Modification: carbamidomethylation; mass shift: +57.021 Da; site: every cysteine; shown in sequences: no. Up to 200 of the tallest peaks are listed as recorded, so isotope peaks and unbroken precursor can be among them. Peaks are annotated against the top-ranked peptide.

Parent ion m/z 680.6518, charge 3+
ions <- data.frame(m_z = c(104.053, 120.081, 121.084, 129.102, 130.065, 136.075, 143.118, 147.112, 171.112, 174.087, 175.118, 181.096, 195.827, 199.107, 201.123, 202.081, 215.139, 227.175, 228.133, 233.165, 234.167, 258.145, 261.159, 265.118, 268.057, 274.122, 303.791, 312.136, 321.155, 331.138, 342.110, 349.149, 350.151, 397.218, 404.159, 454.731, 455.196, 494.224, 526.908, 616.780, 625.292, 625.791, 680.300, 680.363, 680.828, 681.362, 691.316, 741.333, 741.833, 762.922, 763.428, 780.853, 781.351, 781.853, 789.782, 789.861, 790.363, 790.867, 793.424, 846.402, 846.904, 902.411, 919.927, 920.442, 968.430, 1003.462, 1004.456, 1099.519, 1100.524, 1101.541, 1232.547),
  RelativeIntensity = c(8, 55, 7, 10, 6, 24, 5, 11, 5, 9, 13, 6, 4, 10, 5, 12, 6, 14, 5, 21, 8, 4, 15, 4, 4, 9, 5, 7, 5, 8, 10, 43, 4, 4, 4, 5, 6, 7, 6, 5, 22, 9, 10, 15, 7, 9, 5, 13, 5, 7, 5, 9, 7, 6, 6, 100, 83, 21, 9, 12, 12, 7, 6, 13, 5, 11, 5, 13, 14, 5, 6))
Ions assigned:
  175.118 y1 +R
  793.424 y6
  397.218 y6++
  454.731 y7++ +D
  625.292 y10++ +PED
  741.333 y12++ +TM
  789.861 y13++ +P
  846.402 y14++ +L
  202.081 b2 +NS
  349.149 b3 +F
  1232.547 y10-NH3
  616.780 y10-NH3++
  780.853 y13-H2O++
  331.138 b3-H2O
  174.087 a2
  321.155 a3
  171.112 int PT-CO
  181.096 int PT-H2O
  199.107 int PT
  233.165 int FL-CO
  261.159 int FL
  104.053 imm M
  120.081 imm F
  121.084 imm F M+1
  234.167 int FL-CO M+1
  350.151 b3 M+1
  625.791 y10++ M+1
  741.833 y12++ M+1
  781.351 y13-H2O++ M+1
  781.853 y13-H2O++ M+2
  790.363 y13++ M+1
  790.867 y13++ M+2
  846.904 y14++ M+1
Top hit: NSFLPTMPEDDFESVRR 99%
Chemical formula: C88H134N24O30S
Monoisotopic mass: 2038.9418 Da
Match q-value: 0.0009
Protein: E3 ubiquitin-protein ligase RNF213-like (LOC116298210, A0A6P8I3M5)
Measured neutral mass: 2038.934 Da
Order not fixed by the main ion series: N1-S2, T6-M7, P8-D10, F12-R16

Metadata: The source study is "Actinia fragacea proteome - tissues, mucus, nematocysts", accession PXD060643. Species: Actinia fragacea. Sample conditions: material: nematocysts; extract: SDT buffer protein extract, trypsin digest. Proteins were proteolysed with trypsin. The mass spectrometer used for acquisition was Q Exactive HF.